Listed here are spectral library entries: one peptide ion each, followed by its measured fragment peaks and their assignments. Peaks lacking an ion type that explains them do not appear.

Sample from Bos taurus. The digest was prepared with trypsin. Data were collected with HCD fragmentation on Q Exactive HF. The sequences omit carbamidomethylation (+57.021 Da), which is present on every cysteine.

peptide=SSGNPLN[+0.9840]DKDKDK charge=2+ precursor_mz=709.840
129.102  16 = y(1)-H2O
147.076  9 = a(2)
147.113  16 = y(1)
172.071  7 = int(GN)
175.071  31 = b(2)
183.148  19 = int(PL-CO)
211.145  7 = int(PL)
214.081  24 = b(3)-H2O
232.094  8 = b(3)
259.106  10 = int(SGN)
262.140  20 = y(2)
318.138  8 = a(4)
326.170  10 = int(PLN[+0.9840])
328.124  9 = b(4)-H2O
346.135  30 = b(4)
390.232  11 = y(3)
426.161  10 = b(5)-NH3
441.200  6 = int(PLN[+0.9840]D)
443.185  7 = b(5)
487.249  7 = y(4)-H2O
505.261  13 = y(4)
528.273  13 = y(9)-H2O^2
537.277  39 = y(9)^2
539.240  7 = b(6)-NH3
556.274  8 = b(6)
585.293  6 = y(10)-H2O^2
585.787  9 = y(10)-NH3^2
622.812  7 = y(11)^2
633.354  18 = y(5)
666.319  13 = y(12)^2
671.302  7 = b(7)
684.319  11 = int(PLN[+0.9840]DKD)
700.838  24 = precursor-H2O^2
701.337  41 = precursor-NH3^2
748.377  29 = y(6)
786.334  6 = b(8)
845.402  11 = y(7)-H2O
846.384  6 = y(7)-NH3
863.408  67 = y(7)
976.496  14 = y(8)
1029.460  8 = b(10)
1055.538  14 = y(9)-H2O
1073.544  100 = y(9)
1272.588  9 = b(12)
Conf.: 0.99

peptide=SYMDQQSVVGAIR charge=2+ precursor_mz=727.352
136.075  15 = imm Y
175.119  100 = y(1)
223.108  90 = a(2)
228.135  9 = int(VGA)
251.103  46 = b(2)
271.176  17 = y(2)-NH3
288.202  10 = y(2)
416.259  37 = y(4)
515.328  32 = y(5)
614.397  16 = y(6)
701.430  50 = y(7)
829.485  44 = y(8)
940.519  13 = y(9)-NH3
957.543  24 = y(9)
1072.574  45 = y(10)
1203.615  31 = y(11)
Conf.: 0.99

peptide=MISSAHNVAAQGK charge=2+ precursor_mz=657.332
110.071  20 = imm H
129.102  16 = y(1)-H2O
130.085  8 = y(1)-NH3
147.113  13 = y(1)
186.124  13 = y(2)-H2O
204.134  50 = y(2)
217.137  100 = a(2)
245.132  23 = b(2)
315.165  11 = y(3)-NH3
403.229  10 = y(4)
412.724  12 = y(8)^2
474.265  16 = y(5)
491.753  10 = y(10)^2
535.272  27 = y(11)^2
573.329  10 = y(6)
591.815  10 = y(12)^2
648.824  10 = precursor-NH3^2
687.376  23 = y(7)
741.331  10 = b(7)
824.438  21 = y(8)
840.407  10 = b(8)
895.466  9 = y(9)
911.438  14 = b(9)
982.488  20 = b(10)
1069.536  48 = y(11)
Conf.: 0.99

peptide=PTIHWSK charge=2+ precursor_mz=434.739
110.071  66 = imm H
129.102  88 = y(1)-H2O
130.086  46 = y(1)-NH3
147.113  88 = y(1)
159.092  20 = imm W
171.113  47 = a(2)
181.097  21 = b(2)-H2O
199.109  33 = b(2)
234.147  26 = y(2)
420.227  36 = y(3)
539.265  18 = y(4)-H2O
557.282  32 = y(4)
670.366  17 = y(5)
771.413  100 = y(6)
Conf.: 0.99